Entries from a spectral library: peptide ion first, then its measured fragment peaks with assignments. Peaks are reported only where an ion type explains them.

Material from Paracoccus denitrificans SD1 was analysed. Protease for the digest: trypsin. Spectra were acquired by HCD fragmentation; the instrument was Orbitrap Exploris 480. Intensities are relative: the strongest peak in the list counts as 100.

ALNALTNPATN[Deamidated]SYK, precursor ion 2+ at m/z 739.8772
129.102 : 10 [y1-H2O]
136.076 : 11 [imm(Y)]
147.113 : 13 [y1]
157.134 : 54 [a2]
158.092 : 17 [NA-CO internal]
185.128 : 39 [b2]
186.087 : 31 [NA internal]
299.171 : 92 [b3]
310.176 : 10 [y2]
342.214 : 12 [a4]
353.181 : 9 [b4-NH3]
370.208 : 74 [b4]
397.208 : 27 [y3]
455.298 : 9 [a5]
483.291 : 8 [b5]
512.235 : 31 [y4]
613.285 : 22 [y5]
684.316 : 9 [y6]
763.361 : 14 [y7-H2O]
781.373 : 100 [y7]
895.417 : 38 [y8]
996.464 : 94 [y9]
1109.551 : 39 [y10]
1180.583 : 23 [y11]
1294.625 : 18 [y12]
Match confidence: confident

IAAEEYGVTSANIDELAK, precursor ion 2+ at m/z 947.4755
136.076 : 8 [imm(Y)]
143.082 : 8 [AA internal]
147.113 : 10 [y1]
157.134 : 11 [a2]
185.128 : 38 [b2]
201.087 : 26 [AE internal]
218.150 : 10 [y2]
256.166 : 23 [b3]
259.093 : 12 [EE internal]
272.124 : 10 [AAE internal]
330.129 : 26 [AEE internal]
331.234 : 8 [y3]
357.213 : 9 [a4]
385.208 : 18 [b4]
401.166 : 32 [AAEE internal]
460.278 : 12 [y4]
486.255 : 8 [a5]
493.194 : 8 [AEEY internal]
514.250 : 12 [b5]
575.307 : 18 [y5]
677.314 : 7 [b6]
688.381 : 7 [y6]
734.341 : 9 [b7]
802.433 : 15 [y7]
833.397 : 9 [b8]
873.460 : 22 [y8]
960.501 : 35 [y9]
1061.546 : 100 [y10]
1160.618 : 23 [y11]
1217.637 : 80 [y12]
1380.699 : 55 [y13]
1509.741 : 18 [y14]
1638.780 : 7 [y15]
Match confidence: confident

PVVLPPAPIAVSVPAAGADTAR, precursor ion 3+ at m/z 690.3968
169.097 : 7 [PA internal]
169.133 : 8 [a2]
175.119 : 7 [y1]
183.149 : 4 [LP-CO internal]
197.129 : 8 [b2]
200.103 : 7 [AAG internal]
211.144 : 4 [LP internal]
240.134 : 9 [PAA internal]
266.150 : 4 [PPA internal]
282.181 : 7 [API internal]
296.196 : 13 [b3]
347.203 : 8 [y3]
409.280 : 9 [b4]
415.211 : 18 [y9++]
450.271 : 5 [PAPIA internal]
476.286 : 5 [PPAPI internal]
506.332 : 4 [b5]
547.322 : 3 [PPAPIA internal]
590.289 : 10 [y6]
661.328 : 14 [y7]
674.423 : 30 [b7]
732.365 : 9 [y8]
829.416 : 100 [y9]
830.953 : 4 [y18++]
884.563 : 7 [b9]
928.476 : 5 [y10]
955.596 : 9 [b10]
1015.513 : 8 [y11]
1123.692 : 9 [b12-H2O]
Match confidence: confident